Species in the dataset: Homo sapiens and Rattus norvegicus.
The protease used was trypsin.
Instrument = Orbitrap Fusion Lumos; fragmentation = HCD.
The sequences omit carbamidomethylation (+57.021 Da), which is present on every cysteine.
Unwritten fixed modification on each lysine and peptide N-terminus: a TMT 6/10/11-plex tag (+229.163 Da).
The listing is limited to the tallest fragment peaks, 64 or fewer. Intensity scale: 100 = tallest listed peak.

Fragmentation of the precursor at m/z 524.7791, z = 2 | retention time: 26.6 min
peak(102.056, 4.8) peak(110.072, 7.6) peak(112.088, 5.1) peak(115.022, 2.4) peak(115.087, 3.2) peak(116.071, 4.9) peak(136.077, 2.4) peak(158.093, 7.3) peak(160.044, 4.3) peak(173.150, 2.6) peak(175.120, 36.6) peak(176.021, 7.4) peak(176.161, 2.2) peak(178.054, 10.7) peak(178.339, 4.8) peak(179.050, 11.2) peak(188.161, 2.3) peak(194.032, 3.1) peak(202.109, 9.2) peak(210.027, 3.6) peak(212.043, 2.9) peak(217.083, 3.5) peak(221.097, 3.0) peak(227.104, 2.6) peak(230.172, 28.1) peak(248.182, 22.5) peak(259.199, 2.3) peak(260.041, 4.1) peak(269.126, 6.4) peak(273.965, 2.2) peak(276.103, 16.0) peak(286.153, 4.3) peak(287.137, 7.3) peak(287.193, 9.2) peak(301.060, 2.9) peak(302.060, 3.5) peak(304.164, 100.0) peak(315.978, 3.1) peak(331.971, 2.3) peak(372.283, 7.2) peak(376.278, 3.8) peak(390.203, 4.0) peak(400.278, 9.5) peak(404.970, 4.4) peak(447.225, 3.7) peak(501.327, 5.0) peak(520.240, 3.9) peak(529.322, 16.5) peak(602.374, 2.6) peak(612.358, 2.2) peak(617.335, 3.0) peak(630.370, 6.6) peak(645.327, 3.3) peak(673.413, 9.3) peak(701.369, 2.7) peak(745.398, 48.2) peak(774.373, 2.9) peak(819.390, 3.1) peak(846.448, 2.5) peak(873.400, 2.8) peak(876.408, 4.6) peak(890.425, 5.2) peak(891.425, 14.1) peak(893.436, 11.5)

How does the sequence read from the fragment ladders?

Precursor neutral mass is 1047.544 Da (m/z 524.7791, charge state 2+).

y-ion series, C-terminus onward, starting at 19.018 (water plus a proton):
y1 175.120: +156.102 = R
y2 304.164: +129.044 = E
y4 520.240: +216.076 = a gap that could be D + T, or E + S
From the last y ion to the whole peptide (MH+): 528.31 = a gap that could be L/I + W, after taking off the terminal +229.16

The b series goes from the N-terminus, and its starting value is a proton (1.007):
b1 287.193: +286.186 = G with the terminal +229.16
b2 400.278: +113.085 = L/I
b3 529.322: +129.044 = E
b4 630.370: +101.048 = T
b5 745.398: +115.028 = D
Remaining mass between the last b ion and MH+ - H2O: 285.14 = a gap that could be E + R, or V + W

For the matched peptide, GLETDER, the calculated mass is 1047.540 Da. The ladders do not distinguish L from I.

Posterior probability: 99%
Peaks accounted for:
- E immonium, 102.056
- R-NH3 immonium, 112.088
- y1-NH3, 158.093
- y1, 175.120
- internal-TD, 217.083
- whole tag, 230.172
- a1, 259.199
- y2-H2O, 286.153
- y2-NH3, 287.137
- b1, 287.193
- y2, 304.164
- a2, 372.283
- b2, 400.278
- a3, 501.327
- y4, 520.240
- b3, 529.322
- a4, 602.374
- b4-H2O, 612.358
- b4, 630.370
- b5, 745.398